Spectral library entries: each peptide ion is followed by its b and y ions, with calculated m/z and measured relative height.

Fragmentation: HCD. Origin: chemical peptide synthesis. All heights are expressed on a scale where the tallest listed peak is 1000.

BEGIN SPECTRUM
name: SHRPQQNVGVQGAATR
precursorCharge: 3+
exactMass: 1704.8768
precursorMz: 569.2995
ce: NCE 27
mz, Abund, Annotation
175.119, 23, y1
225.098, 127, b2
276.167, 36, y2
302.164, 96, y6^2
303.659, 14, b5^2
347.204, 55, y3
351.698, 49, y7^2
367.688, 140, b6^2
380.209, 14, y8^2
381.199, 167, b3
418.241, 60, y4
424.710, 790, b7^2
429.743, 56, y9^2
474.244, 916, b8^2
475.262, 589, y5
502.755, 742, b9^2
552.289, 526, b10^2
603.321, 708, y6
606.311, 59, b5
616.318, 313, b11^2
644.829, 52, b12^2
663.350, 164, y13^2
680.347, 31, b13^2
702.389, 174, y7
715.866, 12, b14^2
734.369, 69, b6
741.400, 280, y14^2
759.411, 1000, y8
809.930, 13, y15^2
848.412, 123, b7
858.479, 89, y9
947.481, 97, b8
972.522, 76, y10
1004.502, 87, b9
1100.581, 16, y11
1103.570, 107, b10
END SPECTRUM

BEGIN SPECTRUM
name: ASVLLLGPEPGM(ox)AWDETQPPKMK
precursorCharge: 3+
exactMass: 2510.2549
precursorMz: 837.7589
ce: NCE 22
mz, Abund, Annotation
258.145, 27, b3
371.229, 94, b4
484.313, 173, b5
597.397, 148, b6
654.419, 92, b7
816.381, 100, y14^2
929.429, 567, y16^2
957.940, 1000, y17^2
1014.482, 440, y18^2
1071.024, 136, y19^2
1127.566, 29, y20^2
END SPECTRUM

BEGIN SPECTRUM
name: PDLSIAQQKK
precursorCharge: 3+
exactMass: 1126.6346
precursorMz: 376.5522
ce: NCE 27
mz, Abund, Annotation
147.113, 239, y1
213.087, 455, b2
266.166, 50, y4^2
275.208, 165, y2
301.685, 350, y5^2
326.171, 342, b3
358.227, 107, y6^2
401.743, 430, y7^2
403.266, 204, y3
413.203, 779, b4
458.285, 330, y8^2
515.798, 530, y9^2
526.287, 204, b5
531.325, 421, y4
602.362, 1000, y5
715.446, 248, y6
802.478, 477, y7
END SPECTRUM